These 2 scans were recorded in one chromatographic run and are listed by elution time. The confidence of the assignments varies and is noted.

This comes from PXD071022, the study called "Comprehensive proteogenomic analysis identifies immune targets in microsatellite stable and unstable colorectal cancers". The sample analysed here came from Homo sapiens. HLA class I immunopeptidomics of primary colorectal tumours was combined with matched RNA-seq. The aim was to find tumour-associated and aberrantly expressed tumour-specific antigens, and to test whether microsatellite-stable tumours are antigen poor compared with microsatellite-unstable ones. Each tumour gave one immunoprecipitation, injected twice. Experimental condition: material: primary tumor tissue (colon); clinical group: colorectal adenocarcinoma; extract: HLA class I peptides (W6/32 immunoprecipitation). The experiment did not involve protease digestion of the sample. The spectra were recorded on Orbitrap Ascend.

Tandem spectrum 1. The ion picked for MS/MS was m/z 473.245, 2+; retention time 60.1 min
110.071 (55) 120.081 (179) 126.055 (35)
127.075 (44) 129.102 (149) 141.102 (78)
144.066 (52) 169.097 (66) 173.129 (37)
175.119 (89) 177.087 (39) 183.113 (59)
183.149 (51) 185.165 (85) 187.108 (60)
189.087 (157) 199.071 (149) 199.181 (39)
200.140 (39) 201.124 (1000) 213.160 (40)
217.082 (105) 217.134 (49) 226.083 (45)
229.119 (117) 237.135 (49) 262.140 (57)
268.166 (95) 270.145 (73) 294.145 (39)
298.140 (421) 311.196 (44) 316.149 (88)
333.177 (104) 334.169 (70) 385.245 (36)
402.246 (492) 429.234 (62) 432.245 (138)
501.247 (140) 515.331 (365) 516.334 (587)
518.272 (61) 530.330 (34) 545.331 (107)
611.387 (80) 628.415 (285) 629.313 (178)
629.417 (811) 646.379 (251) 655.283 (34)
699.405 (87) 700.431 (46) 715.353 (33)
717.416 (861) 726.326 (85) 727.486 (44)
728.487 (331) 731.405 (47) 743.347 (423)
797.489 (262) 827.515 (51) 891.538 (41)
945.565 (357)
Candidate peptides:
#1 APAGGFQNIA (prob. 0.40)
Neutral mass: 944.475 Da
Identified fragments: [(120.081, "F immonium"), (141.102, "a2"), (169.097, "b2"), (501.247, "b6"), (629.313, "b7"), (715.353, "a8"), (726.326, "b8-NH3"), (743.347, "b8")]
Likely also present: DTVLIGAVR, charge 2, m/z 472.28; its peaks: y1 175.119, b2 217.082, b3 316.149, y4 402.246, b4 429.234, y5 515.331, y6 628.415, y7 727.486

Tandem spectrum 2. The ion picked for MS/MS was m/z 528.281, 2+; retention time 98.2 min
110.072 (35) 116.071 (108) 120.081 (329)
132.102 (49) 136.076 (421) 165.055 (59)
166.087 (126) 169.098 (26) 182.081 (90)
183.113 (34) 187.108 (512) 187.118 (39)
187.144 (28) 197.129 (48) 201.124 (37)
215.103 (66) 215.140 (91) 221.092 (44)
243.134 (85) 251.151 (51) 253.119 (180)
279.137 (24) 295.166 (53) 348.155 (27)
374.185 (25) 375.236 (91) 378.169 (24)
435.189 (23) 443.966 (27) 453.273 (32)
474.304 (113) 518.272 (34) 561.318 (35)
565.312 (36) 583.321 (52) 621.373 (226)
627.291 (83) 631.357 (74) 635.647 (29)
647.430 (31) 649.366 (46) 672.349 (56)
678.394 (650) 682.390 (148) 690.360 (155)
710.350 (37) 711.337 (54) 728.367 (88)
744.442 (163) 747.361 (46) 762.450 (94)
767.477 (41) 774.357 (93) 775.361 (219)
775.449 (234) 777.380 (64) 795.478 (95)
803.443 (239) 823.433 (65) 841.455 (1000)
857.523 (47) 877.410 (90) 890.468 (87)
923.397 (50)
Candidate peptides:
#1 DVYGFVSRI (prob. 0.98)
Chemical formula: C49H74N12O14 | Organism: Homo sapiens | Neutral mass: 1054.547 Da | Order not fixed by the main ion series: D1-V2, S7-R8
Identified fragments: [(120.081, "F immonium"), (132.102, "y1"), (136.076, "Y immonium"), (187.108, "a2"), (215.103, "b2"), (221.092, "internal YG"), (375.236, "y3"), (378.169, "b3"), (435.189, "b4"), (474.304, "y4"), (621.373, "y5"), (678.394, "y6"), (841.455, "y7")]